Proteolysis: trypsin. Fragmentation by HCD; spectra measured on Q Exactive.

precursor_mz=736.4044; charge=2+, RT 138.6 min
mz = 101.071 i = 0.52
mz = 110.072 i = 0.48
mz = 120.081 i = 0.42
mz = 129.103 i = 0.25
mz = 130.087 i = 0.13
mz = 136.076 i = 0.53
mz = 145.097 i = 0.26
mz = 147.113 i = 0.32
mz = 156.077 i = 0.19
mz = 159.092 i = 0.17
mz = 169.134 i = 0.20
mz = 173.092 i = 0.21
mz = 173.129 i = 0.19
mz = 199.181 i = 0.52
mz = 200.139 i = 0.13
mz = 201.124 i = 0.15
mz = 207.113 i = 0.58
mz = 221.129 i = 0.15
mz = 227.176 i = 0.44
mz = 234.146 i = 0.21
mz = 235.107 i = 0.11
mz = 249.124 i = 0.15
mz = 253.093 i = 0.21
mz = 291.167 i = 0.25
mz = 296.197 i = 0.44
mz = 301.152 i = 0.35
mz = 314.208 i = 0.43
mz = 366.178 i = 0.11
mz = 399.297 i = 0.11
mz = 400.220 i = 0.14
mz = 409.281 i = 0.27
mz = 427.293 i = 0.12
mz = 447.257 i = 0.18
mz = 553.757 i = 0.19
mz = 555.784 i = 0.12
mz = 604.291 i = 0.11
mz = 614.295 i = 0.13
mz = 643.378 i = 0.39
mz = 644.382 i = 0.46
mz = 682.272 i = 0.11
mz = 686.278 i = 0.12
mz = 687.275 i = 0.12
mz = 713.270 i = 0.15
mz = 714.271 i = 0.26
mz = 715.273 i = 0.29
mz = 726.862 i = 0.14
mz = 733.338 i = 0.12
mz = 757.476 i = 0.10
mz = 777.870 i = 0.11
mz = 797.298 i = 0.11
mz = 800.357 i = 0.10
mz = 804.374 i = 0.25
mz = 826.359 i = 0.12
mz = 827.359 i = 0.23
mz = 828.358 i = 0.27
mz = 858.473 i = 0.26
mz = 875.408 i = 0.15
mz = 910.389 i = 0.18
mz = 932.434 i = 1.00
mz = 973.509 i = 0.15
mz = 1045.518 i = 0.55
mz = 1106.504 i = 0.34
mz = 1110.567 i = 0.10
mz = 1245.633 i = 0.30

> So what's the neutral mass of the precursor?
1470.794 Da = 2 × (m/z − 1.00728).

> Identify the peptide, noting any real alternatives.
1. LLSILGAAEEDNVK	near certain

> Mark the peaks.
y1-H2O = 129.103, y1-NH3 = 130.087, y1 = 147.113, a2 = 199.181, b2 = 227.176, b3-H2O = 296.197, b3 = 314.208, a4 = 399.297, b4-H2O = 409.281, b4 = 427.293, y5 = 604.291, y6 = 733.338, y7 = 804.374, y8 = 875.408, y9 = 932.434, y10 = 1045.518, y12 = 1245.633

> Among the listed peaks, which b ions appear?
b2, b3 and b4.

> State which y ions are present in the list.
y1, y5, y6, y7, y8, y9, y10 and y12.

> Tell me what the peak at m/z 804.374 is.
The peak at m/z 804.374 is y7: the last 7 residues (AEEDNVK), charge 1+.